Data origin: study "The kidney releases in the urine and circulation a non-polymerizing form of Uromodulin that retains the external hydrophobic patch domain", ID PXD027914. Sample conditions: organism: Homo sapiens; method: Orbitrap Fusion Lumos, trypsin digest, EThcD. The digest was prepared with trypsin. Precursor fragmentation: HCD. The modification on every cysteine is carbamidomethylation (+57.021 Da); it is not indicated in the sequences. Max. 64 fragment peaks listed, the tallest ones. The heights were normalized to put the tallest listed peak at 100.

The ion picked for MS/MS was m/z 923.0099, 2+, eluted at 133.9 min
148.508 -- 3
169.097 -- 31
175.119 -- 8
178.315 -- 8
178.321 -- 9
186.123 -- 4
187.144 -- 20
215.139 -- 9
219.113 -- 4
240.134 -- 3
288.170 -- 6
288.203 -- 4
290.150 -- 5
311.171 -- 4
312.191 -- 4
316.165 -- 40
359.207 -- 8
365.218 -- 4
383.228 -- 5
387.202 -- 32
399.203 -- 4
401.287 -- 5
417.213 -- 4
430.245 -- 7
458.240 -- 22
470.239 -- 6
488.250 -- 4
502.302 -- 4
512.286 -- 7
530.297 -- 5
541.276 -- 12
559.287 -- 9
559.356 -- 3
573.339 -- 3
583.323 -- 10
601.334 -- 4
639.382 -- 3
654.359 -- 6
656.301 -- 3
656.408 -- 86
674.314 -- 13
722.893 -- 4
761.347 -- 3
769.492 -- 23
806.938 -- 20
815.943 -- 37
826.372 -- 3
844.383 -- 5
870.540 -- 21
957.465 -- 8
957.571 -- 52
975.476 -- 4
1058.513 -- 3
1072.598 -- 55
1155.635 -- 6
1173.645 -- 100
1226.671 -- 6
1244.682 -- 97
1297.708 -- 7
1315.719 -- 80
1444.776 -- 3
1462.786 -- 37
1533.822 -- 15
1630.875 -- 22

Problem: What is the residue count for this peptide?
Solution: Residues: 18.

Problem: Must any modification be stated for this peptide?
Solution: No modification to report.

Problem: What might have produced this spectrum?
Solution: TLPAFAATDSTLPSALLR
Posterior probability: 99%

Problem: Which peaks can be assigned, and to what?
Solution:
ion	m/z
PA internal	169.097
y1	175.119
a2	187.144
b2	215.139
AF internal	219.113
y2	288.203
AFA internal	290.150
b3	312.191
PAF internal	316.165
b4-H2O	365.218
b4	383.228
PAFA internal	387.202
y3	401.287
PAFAA internal	458.240
a5	502.302
b5-H2O	512.286
b5	530.297
PAFAAT internal	559.287
y5	559.356
a6	573.339
b6-H2O	583.323
b6	601.334
y6-NH3	639.382
b7-H2O	654.359
y6	656.408
y14-H2O++	722.893
y7	769.492
y16-H2O++	806.938
y16++	815.943
y8	870.540
b10-H2O	957.465
y9	957.571
b10	975.476
b11-H2O	1058.513
y10	1072.598
y11-H2O	1155.635
y11	1173.645
y12-H2O	1226.671
y12	1244.682
y13-H2O	1297.708
y13	1315.719
y14-H2O	1444.776
y14	1462.786
y15	1533.822
y16	1630.875

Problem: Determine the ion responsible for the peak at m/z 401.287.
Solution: Peak at m/z 401.287, assigned y3: the last 3 residues (LLR), charge 1+.

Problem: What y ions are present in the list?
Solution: y1, y2, y3, y5, y6, y7, y8, y9, y10, y11, y12, y13, y14, y15 and y16.